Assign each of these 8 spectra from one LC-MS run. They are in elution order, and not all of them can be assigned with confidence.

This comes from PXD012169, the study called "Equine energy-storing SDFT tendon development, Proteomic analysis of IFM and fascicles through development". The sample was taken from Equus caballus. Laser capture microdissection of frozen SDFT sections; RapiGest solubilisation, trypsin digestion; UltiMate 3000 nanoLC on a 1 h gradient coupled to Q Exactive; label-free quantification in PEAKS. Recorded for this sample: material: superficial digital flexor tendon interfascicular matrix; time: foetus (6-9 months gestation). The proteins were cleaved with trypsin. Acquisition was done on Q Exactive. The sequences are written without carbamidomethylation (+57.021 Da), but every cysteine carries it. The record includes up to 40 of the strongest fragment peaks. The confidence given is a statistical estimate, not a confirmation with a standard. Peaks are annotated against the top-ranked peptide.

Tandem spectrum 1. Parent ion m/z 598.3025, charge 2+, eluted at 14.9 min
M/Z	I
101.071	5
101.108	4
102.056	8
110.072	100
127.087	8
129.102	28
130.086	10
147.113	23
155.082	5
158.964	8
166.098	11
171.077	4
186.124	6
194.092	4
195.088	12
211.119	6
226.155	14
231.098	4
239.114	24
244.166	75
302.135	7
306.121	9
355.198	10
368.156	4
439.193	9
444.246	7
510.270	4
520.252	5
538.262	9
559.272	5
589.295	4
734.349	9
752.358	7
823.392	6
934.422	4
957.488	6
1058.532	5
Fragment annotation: y1 +K at 147.113, y2 +P at 244.166, y4 +AE at 444.246, y5 +D at 559.272, y9 at 957.488, y10 +T at 1058.532, b2 +HT at 239.114, b3 +E at 368.156, b4 +A at 439.193, b5 +V at 538.262, b7 +VD at 752.358, b8 +A at 823.392, y1-H2O at 129.102, y1-NH3 at 130.086, y2-H2O at 226.155, y3-H2O at 355.198, b5-H2O at 520.252, b7-H2O at 734.349, b9-H2O at 934.422, a2 at 211.119, a5 at 510.270, p-H2O++ at 589.295, int(TE) at 231.098, int(TEA) at 302.135, Imm-K at 101.108, Imm-E at 102.056, Imm-H at 110.072
Likeliest peptide: HTEAVVDAEPK (99%)

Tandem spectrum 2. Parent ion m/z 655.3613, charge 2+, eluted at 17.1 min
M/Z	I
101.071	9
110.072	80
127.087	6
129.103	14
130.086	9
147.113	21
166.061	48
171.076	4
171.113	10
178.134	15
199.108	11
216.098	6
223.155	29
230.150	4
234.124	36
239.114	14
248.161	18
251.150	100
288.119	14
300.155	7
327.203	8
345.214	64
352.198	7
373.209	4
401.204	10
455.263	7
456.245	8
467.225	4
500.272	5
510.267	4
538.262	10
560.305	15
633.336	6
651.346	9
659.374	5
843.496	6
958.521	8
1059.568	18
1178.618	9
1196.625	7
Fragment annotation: y1 +K at 147.113, y2 +T at 248.161, y3 +P at 345.214, y5 +SQ at 560.305, y6 +V at 659.374, y8 +AL at 843.496, y9 +D at 958.521, y10 +T at 1059.568, y11 +H at 1196.625, b2 +LH at 251.150, b3 +T at 352.198, b4 +D at 467.225, b5 +A at 538.262, b6 +L at 651.346, y1-H2O at 129.103, y1-NH3 at 130.086, y2-H2O at 230.150, y3-H2O at 327.203, y4-H2O at 455.263, y4-NH3 at 456.245, y11-H2O at 1178.618, b6-H2O at 633.336, a2 at 223.155, a5 at 510.267, int(PT-CO) at 171.113, int(PT) at 199.108, int(SQ) at 216.098, int(HT) at 239.114, int(TDA) at 288.119, int(DAL) at 300.155, int(TDAL) at 401.204, Imm-Q at 101.071, Imm-H at 110.072
Likeliest peptide: LHTDALVSQPTK (99%)

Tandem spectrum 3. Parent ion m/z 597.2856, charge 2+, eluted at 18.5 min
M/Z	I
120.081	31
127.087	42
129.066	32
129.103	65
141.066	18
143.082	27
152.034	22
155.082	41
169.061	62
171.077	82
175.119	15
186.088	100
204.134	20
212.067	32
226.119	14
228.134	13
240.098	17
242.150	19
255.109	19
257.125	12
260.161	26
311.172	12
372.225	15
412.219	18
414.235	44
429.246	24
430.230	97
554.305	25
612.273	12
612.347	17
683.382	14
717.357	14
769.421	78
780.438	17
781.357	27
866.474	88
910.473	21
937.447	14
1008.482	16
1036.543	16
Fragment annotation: no assignments
Likeliest peptide: no reliable match

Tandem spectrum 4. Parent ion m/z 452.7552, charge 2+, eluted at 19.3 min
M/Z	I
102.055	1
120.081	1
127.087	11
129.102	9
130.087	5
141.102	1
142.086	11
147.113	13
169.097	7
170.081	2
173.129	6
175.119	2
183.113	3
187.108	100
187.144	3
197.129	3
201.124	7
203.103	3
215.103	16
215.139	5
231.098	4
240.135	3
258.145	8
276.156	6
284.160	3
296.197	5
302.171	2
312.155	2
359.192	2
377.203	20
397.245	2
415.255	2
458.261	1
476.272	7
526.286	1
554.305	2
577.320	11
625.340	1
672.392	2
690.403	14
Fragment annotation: y1 +K at 147.113, y2 +E at 276.156, y3 +T at 377.203, y4 +V at 476.272, y5 +T at 577.320, y6 +L at 690.403, b2 +DV at 215.103, y1-H2O at 129.102, y1-NH3 at 130.087, y2-H2O at 258.145, y3-H2O at 359.192, y4-H2O at 458.261, y6-H2O at 672.392, a2 at 187.108, int(TV-CO) at 173.129, int(TV-H2O) at 183.113, int(LT-CO) at 187.144, int(LT-H2O) at 197.129, int(TV) at 201.124, int(TE-CO) at 203.103, int(LT) at 215.139, int(TE) at 231.098, int(TVT-H2O) at 284.160, int(TVT) at 302.171, int(LTVT) at 415.255, Imm-E at 102.055
Likeliest peptide: DVLTVTEK (99%)

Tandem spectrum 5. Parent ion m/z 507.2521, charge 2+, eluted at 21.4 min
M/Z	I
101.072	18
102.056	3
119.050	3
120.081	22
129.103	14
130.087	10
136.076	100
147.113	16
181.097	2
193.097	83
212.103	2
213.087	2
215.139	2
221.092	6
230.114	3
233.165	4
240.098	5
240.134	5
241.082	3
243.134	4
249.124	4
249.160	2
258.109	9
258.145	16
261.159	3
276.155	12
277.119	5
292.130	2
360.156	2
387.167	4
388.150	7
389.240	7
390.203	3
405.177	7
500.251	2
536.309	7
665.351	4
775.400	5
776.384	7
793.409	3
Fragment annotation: y1 +K at 147.113, y2 +E at 276.155, y3 +L at 389.240, y4 +F at 536.309, y5 +E at 665.351, y6 +Q at 793.409, b2 +GY at 221.092, y1-H2O at 129.103, y1-NH3 at 130.087, y2-H2O at 258.145, y6-H2O at 775.400, y6-NH3 at 776.384, a2 at 193.097, int(LE-CO) at 215.139, int(QE-CO) at 230.114, int(FL-CO) at 233.165, int(QE-H2O) at 240.098, int(LE) at 243.134, int(EF-CO) at 249.124, int(QE) at 258.109, int(FL) at 261.159, int(EF) at 277.119, int(YQ) at 292.130, int(QEF-H2O) at 387.167, int(EFL) at 390.203, int(QEF) at 405.177, Imm-Q at 101.072, Imm-E at 102.056, Imm-F at 120.081, Imm-Y at 136.076
Likeliest peptide: GYQEFLEK (99%)

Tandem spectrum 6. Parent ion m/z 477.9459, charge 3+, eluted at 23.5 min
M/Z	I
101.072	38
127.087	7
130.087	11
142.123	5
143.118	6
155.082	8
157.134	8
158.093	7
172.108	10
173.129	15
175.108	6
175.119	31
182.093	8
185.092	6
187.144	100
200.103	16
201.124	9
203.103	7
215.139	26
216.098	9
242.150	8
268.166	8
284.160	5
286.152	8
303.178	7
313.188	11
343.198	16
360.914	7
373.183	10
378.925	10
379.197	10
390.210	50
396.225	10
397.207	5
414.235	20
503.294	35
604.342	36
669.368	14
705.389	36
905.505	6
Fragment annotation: y1 +R at 175.119, y2 +Q at 303.178, y3 +S at 390.210, y4 +L at 503.294, y5 +T at 604.342, y6 +T at 705.389, y8 +TV at 905.505, b2 +TL at 215.139, b3 +Q at 343.198, b4 +A at 414.235, y1-NH3 at 158.093, y2-NH3 at 286.152, y3-NH3 at 373.183, b4-H2O at 396.225, b4-NH3 at 397.207, a2 at 187.144, int(QA-CO) at 172.108, int(TV-CO) at 173.129, int(TT-CO) at 175.108, int(TT-H2O) at 185.092, int(QA) at 200.103, int(TV) at 201.124, int(TT) at 203.103, int(SQ) at 216.098, int(LQ) at 242.150, int(LQA) at 313.188, Imm-Q at 101.072
Likeliest peptide: TLQAITVTTLSQR (99%)

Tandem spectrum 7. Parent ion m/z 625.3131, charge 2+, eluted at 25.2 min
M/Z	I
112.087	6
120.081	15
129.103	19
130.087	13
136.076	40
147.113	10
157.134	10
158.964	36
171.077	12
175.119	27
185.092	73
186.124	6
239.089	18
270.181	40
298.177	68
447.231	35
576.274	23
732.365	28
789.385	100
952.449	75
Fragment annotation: y1 +R at 175.119, y5 at 447.231, y6 +E at 576.274, y8 +GV at 732.365, y9 +G at 789.385, y10 +Y at 952.449, b2 +(+42.01)-AA at 185.092, b3 +L at 298.177, a3 at 270.181, Imm-R-NH3 at 112.087, Imm-Y at 136.076
Likeliest peptide: (+42.01)-AALYGGVEGGGTR (99%)

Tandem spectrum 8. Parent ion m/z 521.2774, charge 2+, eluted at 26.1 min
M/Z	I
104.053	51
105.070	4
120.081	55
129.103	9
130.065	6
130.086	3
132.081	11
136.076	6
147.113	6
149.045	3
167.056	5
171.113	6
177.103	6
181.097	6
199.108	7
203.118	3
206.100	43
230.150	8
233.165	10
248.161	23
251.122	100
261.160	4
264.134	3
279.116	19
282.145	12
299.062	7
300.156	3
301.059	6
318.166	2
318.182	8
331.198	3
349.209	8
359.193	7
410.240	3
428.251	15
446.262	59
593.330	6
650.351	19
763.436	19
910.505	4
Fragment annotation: y1 +K at 147.113, y2 +T at 248.161, y3 +T at 349.209, y4 +P at 446.262, y5 +F at 593.330, y6 +G at 650.351, y7 +L at 763.436, y8 +F at 910.505, b2 +MF at 279.116, y1-H2O at 129.103, y1-NH3 at 130.086, y2-H2O at 230.150, y3-H2O at 331.198, y4-H2O at 428.251, a2 at 251.122, int(LG) at 171.113, int(PT-H2O) at 181.097, int(PT) at 199.108, int(FL-CO) at 233.165, int(FL) at 261.160, int(PTT-H2O) at 282.145, int(PTT) at 300.156, int(FLG) at 318.182, Imm-M at 104.053, Imm-F at 120.081
Likeliest peptide: MFLGFPTTK (99%)